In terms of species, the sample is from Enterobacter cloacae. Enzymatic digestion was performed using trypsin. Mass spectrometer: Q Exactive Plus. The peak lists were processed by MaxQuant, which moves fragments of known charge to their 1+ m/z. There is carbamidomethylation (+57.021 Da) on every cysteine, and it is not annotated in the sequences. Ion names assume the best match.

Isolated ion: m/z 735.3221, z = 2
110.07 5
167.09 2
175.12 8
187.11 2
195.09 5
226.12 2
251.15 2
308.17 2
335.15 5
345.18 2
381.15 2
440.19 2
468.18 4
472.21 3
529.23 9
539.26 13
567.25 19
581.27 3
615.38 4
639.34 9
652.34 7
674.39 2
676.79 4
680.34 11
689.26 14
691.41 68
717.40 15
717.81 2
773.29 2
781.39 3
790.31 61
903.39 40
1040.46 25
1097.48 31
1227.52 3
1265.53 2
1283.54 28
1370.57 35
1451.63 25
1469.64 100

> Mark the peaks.
175.12: y1 +R, 335.15: y2 +C, 472.21: y3 +H, 529.23: y4 +G, 689.26: y5 +C, 790.31: y6 +T, 903.39: y7 +I, 1040.46: y8 +H, 1097.48: y9 +G, 1283.54: y11 +GE, 1370.57: y12 +S, 187.11: b2 +VS, 567.25: b6, 680.34: b7 +I, 781.39: b8 +T, 1265.53: y11-H2O, 676.79: y12-H2O++, 226.12: b3-H2O, 539.26: a6, 652.34: a7, 1469.64: precursor, 167.09: internal GH-CO, 195.09: internal GH, 251.15: internal HI, 308.17: internal GHI, 381.15: internal GEGH, 110.07: H immonium

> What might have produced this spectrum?
VSGEGHITCGHCR
Confidence in the match: confident, 99%

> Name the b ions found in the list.
b2, b6, b7 and b8.